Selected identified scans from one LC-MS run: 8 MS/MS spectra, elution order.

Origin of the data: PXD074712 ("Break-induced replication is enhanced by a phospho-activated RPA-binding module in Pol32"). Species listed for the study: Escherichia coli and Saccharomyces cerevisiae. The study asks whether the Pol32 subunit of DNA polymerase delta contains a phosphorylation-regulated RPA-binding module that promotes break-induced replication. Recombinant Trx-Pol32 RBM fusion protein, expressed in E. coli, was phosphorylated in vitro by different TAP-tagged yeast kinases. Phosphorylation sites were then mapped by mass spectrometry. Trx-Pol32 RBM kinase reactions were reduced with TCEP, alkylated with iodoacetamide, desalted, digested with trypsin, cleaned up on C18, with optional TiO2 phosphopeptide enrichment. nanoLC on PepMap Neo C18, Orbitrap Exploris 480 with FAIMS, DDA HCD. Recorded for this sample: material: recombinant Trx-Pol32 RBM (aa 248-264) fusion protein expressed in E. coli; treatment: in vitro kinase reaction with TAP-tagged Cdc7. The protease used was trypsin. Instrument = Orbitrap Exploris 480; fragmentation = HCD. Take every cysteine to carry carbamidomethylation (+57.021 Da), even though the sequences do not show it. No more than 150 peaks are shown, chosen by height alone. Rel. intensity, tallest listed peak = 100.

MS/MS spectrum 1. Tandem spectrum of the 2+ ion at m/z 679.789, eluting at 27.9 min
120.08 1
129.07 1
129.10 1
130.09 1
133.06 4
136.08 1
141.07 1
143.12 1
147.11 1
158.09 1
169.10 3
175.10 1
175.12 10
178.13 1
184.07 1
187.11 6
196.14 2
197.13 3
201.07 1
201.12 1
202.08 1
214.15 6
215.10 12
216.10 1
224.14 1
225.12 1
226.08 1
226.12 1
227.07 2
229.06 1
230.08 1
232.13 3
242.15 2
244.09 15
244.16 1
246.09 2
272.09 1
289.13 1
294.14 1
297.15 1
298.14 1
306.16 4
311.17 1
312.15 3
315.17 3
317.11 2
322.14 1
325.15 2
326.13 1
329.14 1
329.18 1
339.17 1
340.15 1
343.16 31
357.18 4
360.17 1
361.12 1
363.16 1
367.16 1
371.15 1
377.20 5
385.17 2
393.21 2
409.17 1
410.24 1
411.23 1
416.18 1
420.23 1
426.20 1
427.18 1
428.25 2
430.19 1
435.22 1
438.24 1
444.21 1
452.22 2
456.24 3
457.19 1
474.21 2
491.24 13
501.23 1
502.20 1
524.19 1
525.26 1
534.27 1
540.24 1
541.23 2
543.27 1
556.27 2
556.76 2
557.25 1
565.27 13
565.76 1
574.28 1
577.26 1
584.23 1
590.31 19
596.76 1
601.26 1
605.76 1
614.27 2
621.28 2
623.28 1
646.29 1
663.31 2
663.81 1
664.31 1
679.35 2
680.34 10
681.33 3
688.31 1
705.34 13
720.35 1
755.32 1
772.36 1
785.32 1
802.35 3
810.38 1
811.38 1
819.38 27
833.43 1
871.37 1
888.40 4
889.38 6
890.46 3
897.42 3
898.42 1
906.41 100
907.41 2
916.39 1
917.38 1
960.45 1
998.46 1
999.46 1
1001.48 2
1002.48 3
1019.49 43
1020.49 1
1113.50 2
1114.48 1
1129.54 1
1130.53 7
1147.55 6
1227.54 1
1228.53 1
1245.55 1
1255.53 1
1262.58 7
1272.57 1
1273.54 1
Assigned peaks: 120.08 (Imm-F), 129.10 (y1-H2O), 130.09 (y1-NH3), 147.11 (y1), 229.06 (b2-NH3), 246.09 (b2), 361.12 (b3), 420.23 (y3), 534.27 (y4), 557.25 (y9++), 605.76 (y10-NH3++), 614.27 (y10++), 646.29 (y5-NH3), 663.31 (y5), 664.31 (y5 M+1), 810.38 (y6), 811.38 (y6 M+1), 897.42 (y7), 898.42 (y7 M+1), 998.46 (y8), 999.46 (y8 M+1), 1113.50 (y9), 1227.54 (y10)
Putative peptide: MNDTSFENCIK
Confidence in the match: probable, 90%
Alternatives: none
Share of listed intensity explained: 5%

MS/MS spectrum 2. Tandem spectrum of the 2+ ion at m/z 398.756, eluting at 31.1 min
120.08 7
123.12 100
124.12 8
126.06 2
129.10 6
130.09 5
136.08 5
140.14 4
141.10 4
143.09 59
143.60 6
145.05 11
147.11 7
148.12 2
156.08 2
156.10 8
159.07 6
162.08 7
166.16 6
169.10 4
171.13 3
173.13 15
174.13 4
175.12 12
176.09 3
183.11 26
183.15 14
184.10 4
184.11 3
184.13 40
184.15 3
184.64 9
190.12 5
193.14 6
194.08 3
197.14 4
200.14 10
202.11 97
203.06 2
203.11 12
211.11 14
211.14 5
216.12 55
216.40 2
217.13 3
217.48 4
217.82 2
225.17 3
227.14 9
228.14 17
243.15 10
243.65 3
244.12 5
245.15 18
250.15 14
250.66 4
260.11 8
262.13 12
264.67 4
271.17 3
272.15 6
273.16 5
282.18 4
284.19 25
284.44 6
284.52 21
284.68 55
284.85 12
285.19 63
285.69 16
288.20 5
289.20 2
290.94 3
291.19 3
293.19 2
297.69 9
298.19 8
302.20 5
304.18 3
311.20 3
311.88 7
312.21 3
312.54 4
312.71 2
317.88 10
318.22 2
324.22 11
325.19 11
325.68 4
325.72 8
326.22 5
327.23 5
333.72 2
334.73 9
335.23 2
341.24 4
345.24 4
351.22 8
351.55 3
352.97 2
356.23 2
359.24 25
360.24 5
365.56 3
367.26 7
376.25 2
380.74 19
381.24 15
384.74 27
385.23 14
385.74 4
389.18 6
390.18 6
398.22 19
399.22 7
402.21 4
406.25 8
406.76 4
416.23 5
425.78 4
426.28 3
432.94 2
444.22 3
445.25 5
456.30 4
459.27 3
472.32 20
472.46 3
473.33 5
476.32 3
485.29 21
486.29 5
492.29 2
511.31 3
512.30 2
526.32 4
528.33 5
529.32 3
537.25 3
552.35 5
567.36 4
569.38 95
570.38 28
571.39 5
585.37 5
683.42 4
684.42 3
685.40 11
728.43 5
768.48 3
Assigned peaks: 175.12 (y1), 200.14 (a2), 211.11 (b2-NH3), 228.14 (b2), 271.17 (y2-NH3), 282.18 (internal-PLA), 285.19 (y5++), 285.69 (y5++ M+1), 288.20 (y2), 325.19 (b3), 359.24 (y3), 360.24 (y3 M+1), 472.32 (y4), 473.33 (y4 M+1), 492.29 (b5-NH3), 552.35 (y5-NH3), 569.38 (y5), 570.38 (y5 M+1), 571.39 (y5 M+2), 683.42 (y6), 684.42 (y6 M+1)
Putative peptide: LNPLALR
Confidence in the match: confident, 99%
Alternatives: none
Share of listed intensity explained: 23%

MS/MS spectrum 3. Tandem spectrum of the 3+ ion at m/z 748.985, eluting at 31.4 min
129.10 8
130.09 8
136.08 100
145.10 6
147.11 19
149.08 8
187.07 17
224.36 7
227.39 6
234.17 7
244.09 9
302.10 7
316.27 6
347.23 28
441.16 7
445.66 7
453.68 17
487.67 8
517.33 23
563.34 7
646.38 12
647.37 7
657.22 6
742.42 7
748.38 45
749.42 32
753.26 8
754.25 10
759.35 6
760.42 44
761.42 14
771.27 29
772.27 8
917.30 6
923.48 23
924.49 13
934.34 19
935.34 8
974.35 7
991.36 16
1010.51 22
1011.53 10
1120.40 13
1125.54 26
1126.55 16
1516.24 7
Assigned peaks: 129.10 (y1-H2O), 130.09 (y1-NH3), 136.08 (Imm-Y), 147.11 (y1), 187.07 (internal-GE), 244.09 (internal-NE), 302.10 (internal-GED), 347.23 (y3), 441.16 (b4), 487.67 (b9-NH3++), 517.33 (y5), 646.38 (y6), 657.22 (b6), 742.42 (y7-H2O), 753.26 (b7-H2O), 754.25 (b7-NH3), 760.42 (y7), 761.42 (y7 M+1), 771.27 (b7), 772.27 (b7 M+1), 917.30 (b8-NH3), 923.48 (y8), 924.49 (y8 M+1), 934.34 (b8), 935.34 (b8 M+1), 974.35 (b9-NH3), 991.36 (b9), 1010.51 (y9), 1120.40 (b10), 1125.54 (y10), 1126.55 (y10 M+1)
Putative peptide: MDGHTDNYGEDSYNEGLSLK
Confidence in the match: confident, 99%
Alternatives: none
Share of listed intensity explained: 75%

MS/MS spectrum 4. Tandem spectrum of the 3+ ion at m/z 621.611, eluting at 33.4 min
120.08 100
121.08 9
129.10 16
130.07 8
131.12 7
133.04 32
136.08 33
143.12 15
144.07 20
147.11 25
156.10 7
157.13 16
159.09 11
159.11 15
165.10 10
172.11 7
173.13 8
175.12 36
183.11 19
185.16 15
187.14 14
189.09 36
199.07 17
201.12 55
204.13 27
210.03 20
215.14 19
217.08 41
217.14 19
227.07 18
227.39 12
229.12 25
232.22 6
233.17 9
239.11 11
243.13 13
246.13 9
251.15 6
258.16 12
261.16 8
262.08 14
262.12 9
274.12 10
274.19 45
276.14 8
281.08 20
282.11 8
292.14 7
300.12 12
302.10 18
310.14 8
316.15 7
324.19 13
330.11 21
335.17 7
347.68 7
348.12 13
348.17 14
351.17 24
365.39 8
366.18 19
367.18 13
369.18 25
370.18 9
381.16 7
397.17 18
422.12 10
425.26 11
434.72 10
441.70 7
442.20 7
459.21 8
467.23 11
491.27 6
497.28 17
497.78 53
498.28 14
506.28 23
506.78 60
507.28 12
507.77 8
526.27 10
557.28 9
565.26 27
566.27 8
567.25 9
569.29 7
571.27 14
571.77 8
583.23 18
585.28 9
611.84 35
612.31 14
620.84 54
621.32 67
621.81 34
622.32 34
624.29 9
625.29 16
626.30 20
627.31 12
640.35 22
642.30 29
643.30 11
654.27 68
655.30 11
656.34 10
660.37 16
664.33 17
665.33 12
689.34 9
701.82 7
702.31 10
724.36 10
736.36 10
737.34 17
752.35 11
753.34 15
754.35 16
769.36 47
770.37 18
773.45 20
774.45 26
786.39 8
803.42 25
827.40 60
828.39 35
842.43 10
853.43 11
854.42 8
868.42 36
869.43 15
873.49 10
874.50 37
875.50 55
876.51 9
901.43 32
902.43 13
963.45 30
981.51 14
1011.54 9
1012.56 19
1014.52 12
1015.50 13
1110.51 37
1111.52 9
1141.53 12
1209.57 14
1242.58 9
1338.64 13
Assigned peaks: 133.04 (Imm-C(cam)), 175.12 (y1), 189.09 (a2), 199.07 (b2-H2O), 217.08 (b2), 274.19 (y2), 330.11 (b3-H2O), 348.12 (b3), 434.72 (y7++), 526.27 (y4), 571.27 (y9++), 571.77 (y9++ M+1), 769.36 (y6), 770.37 (y6 M+1), 868.42 (y7), 869.43 (y7 M+1), 981.51 (y8), 1141.53 (y9), 1242.58 (y10)
Putative peptide: DTMLCTCLVNEHDVR
Confidence in the match: confident, 99%
Alternatives: none
Share of listed intensity explained: 16%

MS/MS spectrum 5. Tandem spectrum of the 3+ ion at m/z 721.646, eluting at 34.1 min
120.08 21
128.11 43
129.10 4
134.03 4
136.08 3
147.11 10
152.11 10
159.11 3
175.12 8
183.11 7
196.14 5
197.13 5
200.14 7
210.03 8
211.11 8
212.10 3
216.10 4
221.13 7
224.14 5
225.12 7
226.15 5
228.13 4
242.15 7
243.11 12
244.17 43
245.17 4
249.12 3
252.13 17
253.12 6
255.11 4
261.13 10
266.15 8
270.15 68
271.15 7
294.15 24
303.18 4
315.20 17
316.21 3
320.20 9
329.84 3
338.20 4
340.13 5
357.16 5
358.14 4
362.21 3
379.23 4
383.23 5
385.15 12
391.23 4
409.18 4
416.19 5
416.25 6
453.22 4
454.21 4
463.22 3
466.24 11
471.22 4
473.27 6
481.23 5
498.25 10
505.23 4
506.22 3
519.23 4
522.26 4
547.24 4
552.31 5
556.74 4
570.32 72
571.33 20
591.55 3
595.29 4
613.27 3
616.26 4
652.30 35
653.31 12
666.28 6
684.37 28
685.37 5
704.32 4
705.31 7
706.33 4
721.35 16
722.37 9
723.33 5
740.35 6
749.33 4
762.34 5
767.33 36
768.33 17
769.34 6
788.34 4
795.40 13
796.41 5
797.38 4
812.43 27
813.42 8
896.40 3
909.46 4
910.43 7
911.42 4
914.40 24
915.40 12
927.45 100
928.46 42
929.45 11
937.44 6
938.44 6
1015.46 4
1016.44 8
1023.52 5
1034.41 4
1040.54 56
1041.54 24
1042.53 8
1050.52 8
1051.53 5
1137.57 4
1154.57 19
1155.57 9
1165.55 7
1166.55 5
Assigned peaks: 120.08 (Imm-F), 136.08 (Imm-Y), 175.12 (y1), 303.18 (y2), 466.24 (y3), 547.24 (b6), 556.74 (y9-NH3++), 595.29 (y4), 613.27 (y11-H2O++), 616.26 (b7-H2O), 652.30 (y5), 653.31 (y5 M+1), 705.31 (b8), 749.33 (y6-H2O), 767.33 (y6), 768.33 (y6 M+1), 896.40 (y7-H2O), 914.40 (y7), 915.40 (y7 M+1), 1015.46 (y8), 1016.44 (y21++)
Putative peptide: MPGGGFSAGTGGGNTFDGEYQR
Confidence in the match: confident, 99%
Alternatives: none
Share of listed intensity explained: 17%

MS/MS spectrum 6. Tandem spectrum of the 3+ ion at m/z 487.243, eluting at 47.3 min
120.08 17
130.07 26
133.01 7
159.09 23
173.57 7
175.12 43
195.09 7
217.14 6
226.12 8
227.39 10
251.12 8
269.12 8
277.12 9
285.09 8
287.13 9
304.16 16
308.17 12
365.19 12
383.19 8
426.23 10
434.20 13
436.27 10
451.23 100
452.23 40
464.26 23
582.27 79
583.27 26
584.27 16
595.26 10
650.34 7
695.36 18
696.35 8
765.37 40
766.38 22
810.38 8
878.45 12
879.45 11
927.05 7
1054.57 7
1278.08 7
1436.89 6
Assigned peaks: 120.08 (Imm-F), 159.09 (Imm-W), 175.12 (y1), 195.09 (internal-GH), 226.12 (y3++), 277.12 (internal-FE), 287.13 (y2-NH3), 304.16 (y2), 308.17 (b3), 365.19 (b4), 383.19 (b7++), 434.20 (y3-NH3), 436.27 (a5), 451.23 (y3), 452.23 (y3 M+1), 464.26 (b5), 582.27 (y4), 583.27 (y4 M+1), 650.34 (b6), 695.36 (y5), 765.37 (b7), 766.38 (b7 M+1), 810.38 (y6), 878.45 (b8), 879.45 (b8 M+1)
Putative peptide: LGHGVWDLMFER
Confidence in the match: confident, 99%
Alternatives: none
Share of listed intensity explained: 79%

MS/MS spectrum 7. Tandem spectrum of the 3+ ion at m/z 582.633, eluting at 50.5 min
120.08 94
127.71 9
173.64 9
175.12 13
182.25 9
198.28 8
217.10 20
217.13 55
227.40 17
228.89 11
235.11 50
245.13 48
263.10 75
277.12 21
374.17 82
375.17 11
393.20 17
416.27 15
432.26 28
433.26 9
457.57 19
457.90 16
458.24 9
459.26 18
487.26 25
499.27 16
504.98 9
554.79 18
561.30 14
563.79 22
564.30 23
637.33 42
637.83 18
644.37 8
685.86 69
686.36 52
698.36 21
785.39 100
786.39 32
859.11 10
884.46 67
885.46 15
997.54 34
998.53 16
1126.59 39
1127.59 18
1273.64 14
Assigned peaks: 120.08 (Imm-F), 175.12 (y1), 235.11 (a2), 245.13 (y2-NH3), 263.10 (b2), 277.12 (internal-FE), 374.17 (internal-PFE), 375.17 (internal-PFE M+1), 393.20 (y7++), 432.26 (y4), 433.26 (y4 M+1), 457.57 (y12+++), 457.90 (y12+++ M+1), 458.24 (y12+++ M+2), 487.26 (internal-IPFE), 499.27 (y9++), 554.79 (y10-H2O++), 561.30 (y5), 563.79 (y10++), 564.30 (y10++ M+1), 637.33 (y11++), 637.83 (y11++ M+1), 685.86 (y12++), 686.36 (y12++ M+1), 698.36 (y6), 785.39 (y7), 786.39 (y7 M+1), 884.46 (y8), 885.46 (y8 M+1), 997.54 (y9), 998.53 (y9 M+1), 1126.59 (y10), 1127.59 (y10 M+1), 1273.64 (y11)
Putative peptide: FDIPFELVSHEGLSR
Confidence in the match: confident, 99%
Alternatives: none
Share of listed intensity explained: 85%

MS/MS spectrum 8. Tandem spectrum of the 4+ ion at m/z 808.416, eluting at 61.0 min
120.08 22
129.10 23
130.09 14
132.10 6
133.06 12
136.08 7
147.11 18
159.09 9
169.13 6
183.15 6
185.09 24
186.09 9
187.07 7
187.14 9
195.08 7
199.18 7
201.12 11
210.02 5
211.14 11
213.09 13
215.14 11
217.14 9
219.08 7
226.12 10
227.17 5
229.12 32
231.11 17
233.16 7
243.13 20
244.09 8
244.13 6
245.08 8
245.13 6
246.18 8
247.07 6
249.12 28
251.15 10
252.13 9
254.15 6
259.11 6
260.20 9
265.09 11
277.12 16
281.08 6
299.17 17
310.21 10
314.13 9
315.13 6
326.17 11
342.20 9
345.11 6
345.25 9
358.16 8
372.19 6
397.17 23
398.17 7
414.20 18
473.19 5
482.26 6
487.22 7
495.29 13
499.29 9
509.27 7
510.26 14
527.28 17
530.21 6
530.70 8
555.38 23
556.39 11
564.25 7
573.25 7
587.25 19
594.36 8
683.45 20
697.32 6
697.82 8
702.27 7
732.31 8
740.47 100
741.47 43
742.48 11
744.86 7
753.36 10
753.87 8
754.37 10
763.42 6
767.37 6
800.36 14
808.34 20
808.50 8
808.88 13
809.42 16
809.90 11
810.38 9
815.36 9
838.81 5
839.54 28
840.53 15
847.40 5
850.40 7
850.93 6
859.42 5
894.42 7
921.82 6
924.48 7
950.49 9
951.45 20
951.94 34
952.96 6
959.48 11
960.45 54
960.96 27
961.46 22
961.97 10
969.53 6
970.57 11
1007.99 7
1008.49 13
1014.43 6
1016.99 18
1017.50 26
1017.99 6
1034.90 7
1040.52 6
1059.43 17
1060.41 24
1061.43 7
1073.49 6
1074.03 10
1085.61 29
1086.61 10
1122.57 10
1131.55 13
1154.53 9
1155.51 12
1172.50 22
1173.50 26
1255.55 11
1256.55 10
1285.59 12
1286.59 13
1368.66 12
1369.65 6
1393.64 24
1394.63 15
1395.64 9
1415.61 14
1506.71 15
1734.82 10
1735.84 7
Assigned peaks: 129.10 (y1-H2O), 130.09 (y1-NH3), 147.11 (y1), 186.09 (b2), 226.12 (internal-GAP), 246.18 (y2), 299.17 (b3), 310.21 (internal-LPV), 326.17 (internal-DLP), 342.20 (internal-IDL), 345.25 (y3), 397.17 (b4-NH3), 398.17 (b4-NH3 M+1), 414.20 (b4), 499.29 (a5), 509.27 (b5-H2O), 510.26 (b5-NH3), 527.28 (b5), 555.38 (y5), 556.39 (y5 M+1), 683.45 (y7), 740.47 (y8), 741.47 (y8 M+1), 742.48 (y8 M+2), 839.54 (y9), 840.53 (y9 M+1), 859.42 (b17++), 894.42 (b18-NH3++), 951.45 (b19-H2O++), 951.94 (b19-NH3++), 960.45 (b19++), 970.57 (y10), 1007.99 (b20-H2O++), 1008.49 (b20-NH3++), 1016.99 (b20++), 1017.50 (b20++ M+1), 1017.99 (b20++ M+2), 1085.61 (y11), 1086.61 (y11 M+1)
Putative peptide: QGIDLPVTGIAHSPDDTSDLIDMVGGAPLVVK
Confidence in the match: probable, 90%
Alternatives: none
Share of listed intensity explained: 38%